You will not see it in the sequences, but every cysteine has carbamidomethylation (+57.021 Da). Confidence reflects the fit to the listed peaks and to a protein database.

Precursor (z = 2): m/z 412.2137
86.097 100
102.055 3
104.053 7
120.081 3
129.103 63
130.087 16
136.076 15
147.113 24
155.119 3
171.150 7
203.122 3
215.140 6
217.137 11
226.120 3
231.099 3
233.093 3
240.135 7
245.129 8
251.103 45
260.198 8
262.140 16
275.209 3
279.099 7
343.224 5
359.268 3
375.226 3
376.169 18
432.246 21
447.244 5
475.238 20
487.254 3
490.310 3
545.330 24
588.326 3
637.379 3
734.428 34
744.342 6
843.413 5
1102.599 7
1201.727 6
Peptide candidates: {"DYLGIDK": "almost certain, 99%"}
Mods: none; Chemical formula: C37H58N8O13; Calculated monoisotopic mass: 822.4123 Da; Share of listed intensity explained: 63%; Precursor neutral mass: 822.413 Da
Peak assignments: imm L/I at 86.097, y1-H2O at 129.103, y1-NH3 at 130.087, imm Y at 136.076, y1 at 147.113, a2 at 251.103, y2 at 262.140, b2 at 279.099, y3 at 375.226, y4 at 432.246, y5 at 545.330
Probable second peptide in the scan: IEEKPFMVIK [z=3] - y2 at 260.198, y3 at 359.268, y4 at 490.310, y5 at 637.379, y6 at 734.428

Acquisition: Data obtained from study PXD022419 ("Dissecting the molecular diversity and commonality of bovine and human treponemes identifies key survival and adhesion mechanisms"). Sample conditions: organism: Treponema phagedenis; material: cell pellet. The peptides result from digestion with trypsin. Instrument = Q Exactive.